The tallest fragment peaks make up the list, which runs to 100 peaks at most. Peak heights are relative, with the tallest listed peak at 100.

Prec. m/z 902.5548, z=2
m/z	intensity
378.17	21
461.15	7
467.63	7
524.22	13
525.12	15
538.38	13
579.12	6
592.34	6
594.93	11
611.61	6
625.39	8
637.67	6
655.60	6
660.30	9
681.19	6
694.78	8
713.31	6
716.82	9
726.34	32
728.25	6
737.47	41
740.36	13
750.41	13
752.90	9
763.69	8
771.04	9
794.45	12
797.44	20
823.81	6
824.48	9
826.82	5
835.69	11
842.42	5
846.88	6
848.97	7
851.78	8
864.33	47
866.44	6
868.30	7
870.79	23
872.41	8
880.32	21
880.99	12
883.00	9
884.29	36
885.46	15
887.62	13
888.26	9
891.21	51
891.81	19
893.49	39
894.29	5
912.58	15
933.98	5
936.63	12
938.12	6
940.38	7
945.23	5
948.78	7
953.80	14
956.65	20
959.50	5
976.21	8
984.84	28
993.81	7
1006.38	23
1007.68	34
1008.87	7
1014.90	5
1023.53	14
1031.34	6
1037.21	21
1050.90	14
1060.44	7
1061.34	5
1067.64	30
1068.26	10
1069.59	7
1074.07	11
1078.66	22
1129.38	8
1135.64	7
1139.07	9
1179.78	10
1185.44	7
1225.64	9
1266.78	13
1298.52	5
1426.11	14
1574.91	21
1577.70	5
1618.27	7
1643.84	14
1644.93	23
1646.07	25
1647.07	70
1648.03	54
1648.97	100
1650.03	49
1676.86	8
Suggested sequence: [+304.2071]-K[+304.2071]GAAAATSSK[+304.2071]
Match probability: 99%
Alternatives: nothing close
Formula: C60[13C]21H141N15[15N]6O23 | Monoisotopic mass: 1803.1036 Da | Mass error: -4.7 ppm | Matched intensity: 19% | Bonds covered: 7 of 9 | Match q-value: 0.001 | From protein: Leydig cell tumor 10 kDa protein homolog (C19orf53, Q9UNZ5) | Taxon: Homo sapiens | Order not fixed by the main ion series: S9-K10
Peak annotations:
538.38 → y2
625.39 → y3
726.34 → y4
737.47 → b1
794.45 → b2
797.44 → y5
893.49 → parent-H2O++
936.63 → b4
1007.68 → b5
1008.87 → b5 13C
1067.64 → y9
1078.66 → b6
1179.78 → b7
1266.78 → b8

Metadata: Organism of origin: Homo sapiens. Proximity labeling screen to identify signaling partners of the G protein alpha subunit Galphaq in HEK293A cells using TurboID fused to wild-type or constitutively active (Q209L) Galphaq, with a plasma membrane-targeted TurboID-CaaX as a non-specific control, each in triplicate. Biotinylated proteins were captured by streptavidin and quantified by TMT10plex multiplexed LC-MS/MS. Digestion was done with trypsin. Spectra were recorded on Orbitrap Fusion using CID fragmentation. Expect fragment mass errors of up to 0.5 m/z.